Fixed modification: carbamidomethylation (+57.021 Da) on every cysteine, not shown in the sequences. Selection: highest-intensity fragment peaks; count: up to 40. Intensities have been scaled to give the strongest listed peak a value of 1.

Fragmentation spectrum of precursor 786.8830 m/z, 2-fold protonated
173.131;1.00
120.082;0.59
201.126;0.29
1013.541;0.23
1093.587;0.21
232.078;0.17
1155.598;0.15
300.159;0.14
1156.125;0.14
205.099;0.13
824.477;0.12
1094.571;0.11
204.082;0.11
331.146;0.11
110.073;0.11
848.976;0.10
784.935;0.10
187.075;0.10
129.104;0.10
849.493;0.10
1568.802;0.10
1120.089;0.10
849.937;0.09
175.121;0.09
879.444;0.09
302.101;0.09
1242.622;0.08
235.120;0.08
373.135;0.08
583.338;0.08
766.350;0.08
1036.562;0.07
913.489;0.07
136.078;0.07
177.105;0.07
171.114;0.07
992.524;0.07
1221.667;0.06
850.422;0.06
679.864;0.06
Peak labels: F immonium at 120.08, y1-H2O at 129.10, Y immonium at 136.08, a2 at 204.08, b2 at 232.08, b3 at 331.15, y6 at 766.35, y7 at 879.44, y8 at 992.52, y9 at 1155.60, y10 at 1242.62
Top candidate: CAVSYLLFDQNDK - 0.85 / none of these - 0.15
Modified residues: only the fixed ones
Monoisotopic mass: 1571.7290 Da
Precursor error: +14.3 ppm
Explained intensity: 28%
Cleavages seen: 6 of 12
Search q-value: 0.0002
Protein's organism: Homo sapiens
Neutral mass: 1571.751 Da
Stretches of unproven order: C1-A2, F8-K13

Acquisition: The analysed material came from Homo sapiens. Protein cleavage by trypsin. Fragmentation by HCD; spectra measured on Q Exactive.